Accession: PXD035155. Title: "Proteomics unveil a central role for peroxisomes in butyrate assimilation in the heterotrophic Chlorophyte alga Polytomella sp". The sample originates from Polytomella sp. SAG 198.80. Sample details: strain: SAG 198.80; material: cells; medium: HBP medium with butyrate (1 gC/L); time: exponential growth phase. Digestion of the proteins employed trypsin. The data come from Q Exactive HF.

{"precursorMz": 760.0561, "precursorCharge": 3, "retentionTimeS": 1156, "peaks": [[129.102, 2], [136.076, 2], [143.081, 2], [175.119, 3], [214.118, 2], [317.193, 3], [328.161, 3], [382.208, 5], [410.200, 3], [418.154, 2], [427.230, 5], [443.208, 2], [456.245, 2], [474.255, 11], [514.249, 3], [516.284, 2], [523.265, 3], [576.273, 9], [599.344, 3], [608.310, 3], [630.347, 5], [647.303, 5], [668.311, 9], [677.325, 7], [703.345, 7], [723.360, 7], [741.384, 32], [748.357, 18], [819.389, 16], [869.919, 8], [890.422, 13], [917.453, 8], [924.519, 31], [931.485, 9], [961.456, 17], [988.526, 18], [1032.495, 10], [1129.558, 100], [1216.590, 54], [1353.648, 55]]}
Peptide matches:
  AAANVINTAVHSPAAAATAGQESR	99%
Elemental formula: C94H156N32O34
Explained intensity: 69%
Backbone bonds with an ion: 16 of 23
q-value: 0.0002
Measured neutral mass: 2277.146 Da
Interpreted peaks: b2 (143.08), y1 (175.12), b3 (214.12), b4 (328.16), int PAAAA (382.21), y8^2+ (410.20), b5 (427.23), y5 (576.27), y6 (647.30), y14^2+ (677.33), y7 (748.36), y8 (819.39), y18^2+ (869.92), y9 (890.42), y19-H2O^2+ (917.45), y10 (961.46), y11 (1032.50), y12 (1129.56), y13 (1216.59), y14 (1353.65)